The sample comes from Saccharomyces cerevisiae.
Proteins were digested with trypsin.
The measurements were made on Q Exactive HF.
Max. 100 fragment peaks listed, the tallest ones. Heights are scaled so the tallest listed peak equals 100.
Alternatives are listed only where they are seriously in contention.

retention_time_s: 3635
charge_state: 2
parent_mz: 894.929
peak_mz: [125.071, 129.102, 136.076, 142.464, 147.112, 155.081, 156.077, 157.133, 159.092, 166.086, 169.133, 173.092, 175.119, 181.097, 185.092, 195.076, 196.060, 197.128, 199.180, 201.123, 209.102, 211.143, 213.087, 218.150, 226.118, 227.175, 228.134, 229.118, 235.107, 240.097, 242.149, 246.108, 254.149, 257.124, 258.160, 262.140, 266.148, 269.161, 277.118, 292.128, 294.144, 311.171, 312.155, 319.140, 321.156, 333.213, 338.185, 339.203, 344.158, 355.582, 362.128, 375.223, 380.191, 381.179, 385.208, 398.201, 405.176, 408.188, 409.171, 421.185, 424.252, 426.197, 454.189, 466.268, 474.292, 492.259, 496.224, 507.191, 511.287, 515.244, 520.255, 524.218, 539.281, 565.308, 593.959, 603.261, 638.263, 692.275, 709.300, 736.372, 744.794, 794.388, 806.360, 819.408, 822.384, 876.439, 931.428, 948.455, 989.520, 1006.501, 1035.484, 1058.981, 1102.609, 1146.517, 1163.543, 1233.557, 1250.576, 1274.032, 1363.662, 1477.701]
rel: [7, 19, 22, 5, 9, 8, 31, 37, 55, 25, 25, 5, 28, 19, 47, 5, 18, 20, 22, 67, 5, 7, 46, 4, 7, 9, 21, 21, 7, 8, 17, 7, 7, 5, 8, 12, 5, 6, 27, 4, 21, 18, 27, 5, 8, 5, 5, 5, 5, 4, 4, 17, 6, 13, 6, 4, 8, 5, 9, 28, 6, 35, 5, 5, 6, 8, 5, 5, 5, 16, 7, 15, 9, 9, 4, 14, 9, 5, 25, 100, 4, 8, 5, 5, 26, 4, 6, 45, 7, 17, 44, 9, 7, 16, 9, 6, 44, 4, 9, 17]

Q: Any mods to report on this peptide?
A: The answer is no.

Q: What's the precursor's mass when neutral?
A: 1787.843 Da, obtained as 2 × (m/z − 1.00728).

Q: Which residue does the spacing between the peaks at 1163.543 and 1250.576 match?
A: The match is serine (S): gap 87.033, residue mass 87.032.

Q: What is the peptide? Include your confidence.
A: {"DPVNLSQSPDGNGGLYR": "99%"}

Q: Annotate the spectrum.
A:
y(7)	736.37
a(2)	185.09
b(2)	213.09
y(9)	948.46
y(10)	1035.48
y(12)	1250.58
b(4)	426.20
y(1)	175.12
b(3)	312.16
Y immonium	136.08
int(GGL)	228.13
b(3)-H2O	294.14
int(PVN)	311.17
y(14)	1477.70
y(11)-NH3	1146.52
b(4)-NH3	409.17
y(11)	1163.54
b(5)	539.28
y(13)	1363.66
y(5)	565.31
y(2)-NH3	321.16
y(9)-NH3	931.43
y(12)-NH3	1233.56
b(4)-H2O	408.19
a(5)	511.29
b(2)-H2O	195.08
y(2)	338.19
a(4)	398.20

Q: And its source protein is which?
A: UDP-N-acetylglucosamine pyrophosphorylase (QRI1, P43123), residues 211 to 227.

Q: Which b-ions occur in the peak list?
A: b2, b3, b4 and b5.

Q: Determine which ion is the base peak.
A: You are looking at y(7) at m/z 736.372, which corresponds to the last 7 residues (GNGGLYR), charge 1+.

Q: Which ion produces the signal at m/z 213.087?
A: m/z 213.087 represents b(2), namely the first 2 residues (DP), charge 1+.